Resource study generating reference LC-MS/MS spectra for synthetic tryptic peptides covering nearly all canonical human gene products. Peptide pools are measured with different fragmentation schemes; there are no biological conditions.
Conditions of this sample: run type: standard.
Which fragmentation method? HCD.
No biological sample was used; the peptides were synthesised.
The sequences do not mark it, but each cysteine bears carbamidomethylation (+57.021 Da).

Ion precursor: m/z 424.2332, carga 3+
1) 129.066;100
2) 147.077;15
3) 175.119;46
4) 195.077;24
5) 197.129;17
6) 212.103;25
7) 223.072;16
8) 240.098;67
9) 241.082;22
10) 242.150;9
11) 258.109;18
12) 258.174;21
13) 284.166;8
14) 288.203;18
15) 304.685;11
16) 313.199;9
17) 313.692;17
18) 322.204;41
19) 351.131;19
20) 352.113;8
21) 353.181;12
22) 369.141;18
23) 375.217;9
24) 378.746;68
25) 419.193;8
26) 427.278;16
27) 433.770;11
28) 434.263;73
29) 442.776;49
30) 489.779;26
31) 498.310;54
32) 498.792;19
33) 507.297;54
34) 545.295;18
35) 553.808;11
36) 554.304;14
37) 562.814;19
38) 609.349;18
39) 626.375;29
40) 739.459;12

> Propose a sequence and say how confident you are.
{"EQEQLQARLR": "confident, 99%"}

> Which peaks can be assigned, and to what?
| m/z | ion |
|---|---|
| 175.119 | y1 |
| 240.098 | b2-H2O |
| 241.082 | b2-NH3 |
| 242.150 | internal QL |
| 258.109 | b2 |
| 258.174 | y4++ |
| 288.203 | y2 |
| 313.692 | y5-NH3++ |
| 322.204 | y5++ |
| 369.141 | b3-H2O |
| 378.746 | y6++ |
| 427.278 | y3-NH3 |
| 434.263 | y7-NH3++ |
| 442.776 | y7++ |
| 507.297 | y8++ |
| 562.814 | y9-NH3++ |
| 626.375 | y5-NH3 |
| 739.459 | y6-NH3 |

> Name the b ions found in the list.
b2.

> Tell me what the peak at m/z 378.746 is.
m/z 378.746: y6++, the last 6 residues (LQARLR), charge 2+.